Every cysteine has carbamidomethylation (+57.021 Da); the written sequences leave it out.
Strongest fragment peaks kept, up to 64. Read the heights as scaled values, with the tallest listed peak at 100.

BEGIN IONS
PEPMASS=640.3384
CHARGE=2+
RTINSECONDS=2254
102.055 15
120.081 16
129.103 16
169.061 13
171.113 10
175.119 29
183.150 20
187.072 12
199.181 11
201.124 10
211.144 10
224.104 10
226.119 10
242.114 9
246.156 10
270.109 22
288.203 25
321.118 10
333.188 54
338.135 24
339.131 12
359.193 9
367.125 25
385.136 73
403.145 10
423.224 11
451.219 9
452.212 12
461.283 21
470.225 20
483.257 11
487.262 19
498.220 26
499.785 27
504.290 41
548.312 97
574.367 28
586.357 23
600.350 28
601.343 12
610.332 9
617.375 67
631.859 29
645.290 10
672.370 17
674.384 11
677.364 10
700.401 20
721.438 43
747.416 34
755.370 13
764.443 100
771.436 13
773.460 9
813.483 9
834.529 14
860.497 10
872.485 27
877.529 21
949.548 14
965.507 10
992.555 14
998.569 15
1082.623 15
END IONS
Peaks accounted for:
ion	m/z
a1	102.06
imm. F	120.08
b2-18	169.06
y1	175.12
b2	187.07
y2	246.16
b3-18	270.11
y3	333.19
b4-18	385.14
b4	403.15
y4-17	487.26
b5-18	498.22
y4	504.29
y5-17	600.35
y5	617.38
b6-18	645.29
y6-17	747.42
y6	764.44
y7-17	860.50
y7	877.53
y8	992.56
Best candidate: EGTDLFLK[+43.0058]SAR [probable, 90%]
Modified residues: carbamylation on K8 | Precursor error: +4.2 ppm | Share of listed intensity explained: 45% | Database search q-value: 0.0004 | Precursor neutral mass: 1278.662 Da

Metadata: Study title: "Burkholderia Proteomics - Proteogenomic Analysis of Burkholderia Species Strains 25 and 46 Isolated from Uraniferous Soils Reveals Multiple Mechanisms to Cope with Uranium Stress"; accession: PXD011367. The sample under study is from Burkholderia sp. H5.7(2011). Sample conditions: strain: SRS-46; genome: SAMN08567954; material: cells; treatment: untreated (no uranium); dose: 0 µM uranium; time: 1 day; medium: 4 M medium with 0.04% yeast extract. The sample was digested using trypsin. Instrument: Q Exactive.